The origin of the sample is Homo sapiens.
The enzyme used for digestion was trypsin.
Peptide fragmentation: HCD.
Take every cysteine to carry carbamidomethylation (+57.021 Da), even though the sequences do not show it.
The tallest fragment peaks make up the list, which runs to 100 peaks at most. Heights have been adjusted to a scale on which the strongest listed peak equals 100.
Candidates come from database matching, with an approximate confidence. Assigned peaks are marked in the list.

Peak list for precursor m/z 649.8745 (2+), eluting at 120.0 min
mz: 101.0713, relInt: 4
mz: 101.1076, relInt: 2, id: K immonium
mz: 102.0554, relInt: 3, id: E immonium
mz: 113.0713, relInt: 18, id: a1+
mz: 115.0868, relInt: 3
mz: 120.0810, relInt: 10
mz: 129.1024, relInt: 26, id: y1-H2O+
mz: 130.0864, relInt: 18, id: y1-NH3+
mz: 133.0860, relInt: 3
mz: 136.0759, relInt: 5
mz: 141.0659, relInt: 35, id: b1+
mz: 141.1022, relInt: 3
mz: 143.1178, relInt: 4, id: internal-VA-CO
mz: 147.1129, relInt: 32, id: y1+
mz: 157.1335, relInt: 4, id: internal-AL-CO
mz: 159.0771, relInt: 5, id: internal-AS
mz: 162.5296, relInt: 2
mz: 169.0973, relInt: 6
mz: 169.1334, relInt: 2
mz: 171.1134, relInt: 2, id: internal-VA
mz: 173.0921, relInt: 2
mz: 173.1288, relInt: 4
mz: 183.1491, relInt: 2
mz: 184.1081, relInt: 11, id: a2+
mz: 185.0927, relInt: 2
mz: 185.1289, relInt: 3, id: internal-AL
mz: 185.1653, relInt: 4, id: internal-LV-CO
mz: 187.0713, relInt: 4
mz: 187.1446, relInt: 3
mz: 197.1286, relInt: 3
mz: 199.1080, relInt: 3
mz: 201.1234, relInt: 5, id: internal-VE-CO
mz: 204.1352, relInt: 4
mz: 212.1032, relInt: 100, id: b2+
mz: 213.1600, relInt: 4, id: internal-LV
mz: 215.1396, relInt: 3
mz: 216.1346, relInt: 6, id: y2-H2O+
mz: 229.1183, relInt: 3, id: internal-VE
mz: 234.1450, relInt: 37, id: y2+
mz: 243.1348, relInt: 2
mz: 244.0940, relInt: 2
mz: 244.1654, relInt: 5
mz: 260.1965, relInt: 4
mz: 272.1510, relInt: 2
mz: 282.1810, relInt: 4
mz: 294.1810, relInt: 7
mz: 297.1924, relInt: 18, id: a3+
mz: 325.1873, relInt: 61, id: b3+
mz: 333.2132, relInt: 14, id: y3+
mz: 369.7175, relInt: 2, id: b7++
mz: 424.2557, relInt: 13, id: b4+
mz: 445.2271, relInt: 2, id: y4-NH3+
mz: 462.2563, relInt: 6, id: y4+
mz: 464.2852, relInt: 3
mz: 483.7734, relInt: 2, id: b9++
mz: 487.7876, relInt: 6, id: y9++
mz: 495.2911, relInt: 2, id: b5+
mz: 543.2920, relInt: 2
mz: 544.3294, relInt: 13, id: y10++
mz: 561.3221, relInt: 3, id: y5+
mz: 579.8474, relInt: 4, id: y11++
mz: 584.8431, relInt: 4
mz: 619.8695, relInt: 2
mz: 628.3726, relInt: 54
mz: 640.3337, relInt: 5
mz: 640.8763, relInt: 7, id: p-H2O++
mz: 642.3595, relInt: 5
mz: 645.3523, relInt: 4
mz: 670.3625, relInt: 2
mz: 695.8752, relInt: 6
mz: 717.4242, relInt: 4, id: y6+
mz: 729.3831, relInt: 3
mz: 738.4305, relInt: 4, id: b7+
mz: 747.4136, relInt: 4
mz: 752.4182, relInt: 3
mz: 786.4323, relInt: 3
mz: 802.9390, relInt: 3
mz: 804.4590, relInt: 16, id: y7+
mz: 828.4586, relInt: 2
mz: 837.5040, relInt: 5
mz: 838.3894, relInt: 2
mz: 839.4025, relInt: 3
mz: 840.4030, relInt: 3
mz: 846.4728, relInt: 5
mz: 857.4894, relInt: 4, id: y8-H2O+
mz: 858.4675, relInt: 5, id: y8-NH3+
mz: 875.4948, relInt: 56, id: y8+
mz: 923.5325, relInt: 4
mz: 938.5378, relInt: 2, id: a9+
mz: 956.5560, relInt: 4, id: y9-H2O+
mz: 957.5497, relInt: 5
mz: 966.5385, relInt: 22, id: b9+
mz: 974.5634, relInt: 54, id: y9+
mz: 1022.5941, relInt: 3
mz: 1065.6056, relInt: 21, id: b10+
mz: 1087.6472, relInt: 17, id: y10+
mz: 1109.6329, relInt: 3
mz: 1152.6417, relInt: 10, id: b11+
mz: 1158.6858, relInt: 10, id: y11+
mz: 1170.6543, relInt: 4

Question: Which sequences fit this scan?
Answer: [+43.0058]-PALVASRVEVSK (prob. 0.99)

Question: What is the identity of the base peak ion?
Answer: m/z 212.1032: b2+, the first 2 residues (PA), charge 1+.

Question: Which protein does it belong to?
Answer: Carbamoyl-phosphate synthase [ammonia], mitochondrial (CPS1, P31327), residues 413 to 424.

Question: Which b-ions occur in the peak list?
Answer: b1, b2, b3, b4, b5, b7, b9, b10 and b11.

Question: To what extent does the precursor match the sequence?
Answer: Against the calculated m/z of 649.8750, the error is -0.7 ppm.